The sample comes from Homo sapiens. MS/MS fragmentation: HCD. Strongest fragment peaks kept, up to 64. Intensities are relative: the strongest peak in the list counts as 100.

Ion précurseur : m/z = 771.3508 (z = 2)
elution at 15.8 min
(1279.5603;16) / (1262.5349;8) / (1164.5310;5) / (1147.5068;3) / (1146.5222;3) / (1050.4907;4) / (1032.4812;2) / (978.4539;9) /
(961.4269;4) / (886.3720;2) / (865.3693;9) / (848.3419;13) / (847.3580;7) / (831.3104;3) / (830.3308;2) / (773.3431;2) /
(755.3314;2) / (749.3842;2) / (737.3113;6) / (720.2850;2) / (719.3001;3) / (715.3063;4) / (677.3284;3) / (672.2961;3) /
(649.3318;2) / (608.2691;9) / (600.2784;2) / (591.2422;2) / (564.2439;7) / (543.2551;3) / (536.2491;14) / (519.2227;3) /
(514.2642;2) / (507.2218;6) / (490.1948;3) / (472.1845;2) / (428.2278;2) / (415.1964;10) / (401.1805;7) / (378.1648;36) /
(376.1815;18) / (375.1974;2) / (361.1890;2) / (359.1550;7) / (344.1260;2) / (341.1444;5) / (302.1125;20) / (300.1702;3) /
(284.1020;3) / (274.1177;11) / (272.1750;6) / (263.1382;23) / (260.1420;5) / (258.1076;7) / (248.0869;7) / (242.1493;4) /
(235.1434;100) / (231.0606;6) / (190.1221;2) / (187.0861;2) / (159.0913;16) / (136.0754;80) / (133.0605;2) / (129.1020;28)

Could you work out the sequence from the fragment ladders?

The precursor ion at m/z 771.3508 carries charge 2+, so its neutral mass is 1540.687 Da.

y series, C-terminal end first, starting from the mass of water plus a proton (19.018):
y1 133.0605: +114.0427 = N
y2 248.0869: +115.0264 = a mass that would fit D
y3 376.1815: +128.0946 = K
y4 507.2218: +131.0403 = M
y5 608.2691: +101.0473 = T
y6 737.3113: +129.0422 = E
y7 865.3693: +128.0580 = Q
y8 978.4539: +113.0846 = L/I
y9 1164.5310: +186.0771 = W
y10 1279.5603: +115.0293 = D
What is left from the last y ion to MH+: 262.13 = a mass that would fit V + Y

b series (read from the N-terminus; start 1.007, a proton):
b2 263.1382: +262.1309 = a mass that would fit V + Y
b3 378.1648: +115.0266 = D
b4 564.2439: +186.0791 = W
b5 677.3284: +113.0845 = L/I

Partial sequence: [262.1309 Da]DWLQETMK[115.0264 Da]N. L stands for leucine or isoleucine, which have the same mass.

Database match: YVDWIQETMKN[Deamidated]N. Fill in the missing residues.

262.1309: YV, 262.132 by calculation
115.0264: N[Deamidated], 115.027 by calculation
The whole peptide comes to 1540.687 Da, against 1540.687 measured.

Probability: 0.99
Peak assignments: 133.0605 y1, 248.0869 y2, 376.1815 y3, 507.2218 y4, 608.2691 y5, 737.3113 y6, 865.3693 y7, 978.4539 y8, 1164.5310 y9, 1279.5603 y10, 263.1382 b2, 378.1648 b3, 564.2439 b4, 677.3284 b5, 231.0606 y2-NH3, 359.1550 y3-NH3, 490.1948 y4-NH3, 591.2422 y5-NH3, 719.3001 y6-H2O, 720.2850 y6-NH3, 847.3580 y7-H2O, 848.3419 y7-NH3, 961.4269 y8-NH3, 1146.5222 y9-H2O, 1147.5068 y9-NH3, 1262.5349 y10-NH3, 235.1434 a2, 536.2491 a4, 649.3318 a5, 242.1493 internal IQ, 258.1076 internal QE, 260.1420 internal MK, 272.1750 internal WI-CO, 274.1177 internal DW-CO, 300.1702 internal WI, 302.1125 internal DW, 361.1890 internal TMK, 401.1805 internal VDW, 415.1964 internal DWI, 428.2278 internal WIQ, 514.2642 internal VDWI, 543.2551 internal DWIQ, 136.0754 immonium Y, 159.0913 immonium W